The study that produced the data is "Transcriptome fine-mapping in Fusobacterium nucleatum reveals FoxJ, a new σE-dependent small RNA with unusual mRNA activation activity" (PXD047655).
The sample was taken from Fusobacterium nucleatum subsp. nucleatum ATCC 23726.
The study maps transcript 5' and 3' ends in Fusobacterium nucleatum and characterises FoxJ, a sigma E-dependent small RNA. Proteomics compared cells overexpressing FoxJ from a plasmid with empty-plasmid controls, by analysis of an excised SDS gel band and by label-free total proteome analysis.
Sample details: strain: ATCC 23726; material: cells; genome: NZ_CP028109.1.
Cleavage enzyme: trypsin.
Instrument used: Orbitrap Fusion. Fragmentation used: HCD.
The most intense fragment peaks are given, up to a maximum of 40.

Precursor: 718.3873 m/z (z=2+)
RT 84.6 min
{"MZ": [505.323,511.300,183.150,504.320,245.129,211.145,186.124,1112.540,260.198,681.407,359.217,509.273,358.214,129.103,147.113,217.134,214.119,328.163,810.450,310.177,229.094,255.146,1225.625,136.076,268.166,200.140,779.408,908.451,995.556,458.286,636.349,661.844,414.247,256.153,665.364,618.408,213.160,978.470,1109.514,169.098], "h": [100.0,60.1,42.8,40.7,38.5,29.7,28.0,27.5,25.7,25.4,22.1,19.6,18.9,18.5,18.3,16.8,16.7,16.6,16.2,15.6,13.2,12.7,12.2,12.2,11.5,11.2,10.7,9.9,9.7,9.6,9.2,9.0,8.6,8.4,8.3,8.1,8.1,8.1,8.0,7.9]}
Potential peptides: {"LPLGFENGVAQYK": "90%"}
PTMs: none
Monoisotopic mass: 1434.7507 Da
Explained intensity: 31%
Bond coverage: 9 of 12
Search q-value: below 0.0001
Species: Fusobacterium nucleatum
Measured neutral mass: 1434.760 Da
Order taken from the database: G4-F5, G8-V9, A10-Q11
Interpreted peaks:
183.150,a2
211.145,b2
1112.540,y10
509.273,y4
129.103,y1-H2O
147.113,y1
310.177,y2
1225.625,y11
136.076,Imm-Y
268.166,int. PLG
779.408,y7
908.451,y8
661.844,y12++
665.364,y6